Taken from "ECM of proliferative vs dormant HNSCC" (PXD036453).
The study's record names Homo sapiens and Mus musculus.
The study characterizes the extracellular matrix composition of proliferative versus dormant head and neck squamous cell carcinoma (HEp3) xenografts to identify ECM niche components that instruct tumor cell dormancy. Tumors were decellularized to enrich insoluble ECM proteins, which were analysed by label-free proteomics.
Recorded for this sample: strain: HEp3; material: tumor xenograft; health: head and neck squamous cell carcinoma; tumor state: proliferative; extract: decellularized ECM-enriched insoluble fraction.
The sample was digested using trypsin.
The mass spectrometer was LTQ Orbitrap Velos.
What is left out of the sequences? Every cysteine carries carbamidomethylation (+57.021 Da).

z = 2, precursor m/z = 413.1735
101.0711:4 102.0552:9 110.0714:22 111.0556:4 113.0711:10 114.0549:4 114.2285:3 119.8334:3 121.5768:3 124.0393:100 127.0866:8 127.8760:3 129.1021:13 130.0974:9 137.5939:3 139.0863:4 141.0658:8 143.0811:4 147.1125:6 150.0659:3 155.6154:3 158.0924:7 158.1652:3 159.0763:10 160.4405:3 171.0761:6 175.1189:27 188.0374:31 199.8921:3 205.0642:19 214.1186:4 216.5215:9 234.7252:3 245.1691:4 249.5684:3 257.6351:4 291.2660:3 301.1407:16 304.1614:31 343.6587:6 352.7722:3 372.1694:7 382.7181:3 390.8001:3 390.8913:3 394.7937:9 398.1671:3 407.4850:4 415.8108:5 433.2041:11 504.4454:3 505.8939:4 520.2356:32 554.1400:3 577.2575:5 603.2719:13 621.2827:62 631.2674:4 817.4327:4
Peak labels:
y1 175.12
y2 304.16
y3 433.20
y4 520.24
y5 621.28
b2 205.06
y1-NH3 158.09
y5-H2O 603.27
b2-CH4SO 141.07
Imm-E 102.06
Peptide: GM[Oxidation]TSEER (confidence 99%)
Mods: oxidation on M2
Bond coverage: 5 of 6
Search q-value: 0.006
Neutral mass: 824.332 Da